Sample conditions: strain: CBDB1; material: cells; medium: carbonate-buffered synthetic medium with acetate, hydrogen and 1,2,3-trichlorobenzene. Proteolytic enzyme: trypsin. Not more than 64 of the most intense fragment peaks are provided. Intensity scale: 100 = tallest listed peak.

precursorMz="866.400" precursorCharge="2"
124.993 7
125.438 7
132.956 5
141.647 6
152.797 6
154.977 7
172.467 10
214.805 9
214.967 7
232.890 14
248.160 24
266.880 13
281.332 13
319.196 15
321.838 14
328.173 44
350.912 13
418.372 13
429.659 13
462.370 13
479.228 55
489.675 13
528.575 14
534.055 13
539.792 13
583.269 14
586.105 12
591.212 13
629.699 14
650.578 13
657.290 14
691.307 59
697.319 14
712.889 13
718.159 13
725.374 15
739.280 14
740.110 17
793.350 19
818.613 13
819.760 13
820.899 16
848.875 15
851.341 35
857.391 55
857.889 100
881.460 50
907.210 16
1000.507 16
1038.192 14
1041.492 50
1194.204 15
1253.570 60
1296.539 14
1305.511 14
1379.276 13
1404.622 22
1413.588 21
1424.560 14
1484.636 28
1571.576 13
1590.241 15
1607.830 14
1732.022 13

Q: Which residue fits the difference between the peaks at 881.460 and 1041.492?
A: gap=160.032; residue=cysteine (C) with carbamidomethylation; residue mass=160.031

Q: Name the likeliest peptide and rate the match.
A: NGRPATQGVC[Carbamidomethyl]PDC[Carbamidomethyl]ATK
P(correct): 99%

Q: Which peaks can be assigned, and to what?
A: 248.160 (y2); 319.196 (y3); 328.173 (b3); 479.228 (y4); 691.307 (y6); 725.374 (b7); 793.350 (b15^2+); 851.341 (y7); 857.391 (precursor-18^2+); 857.889 (precursor-17^2+); 881.460 (b9); 1041.492 (b10); 1253.570 (b12); 1404.622 (y13); 1413.588 (b13); 1484.636 (b14)

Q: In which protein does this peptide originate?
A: DUF5679 domain-containing protein (C1G86_1334, A0A142VBG2), residues 24 to 39.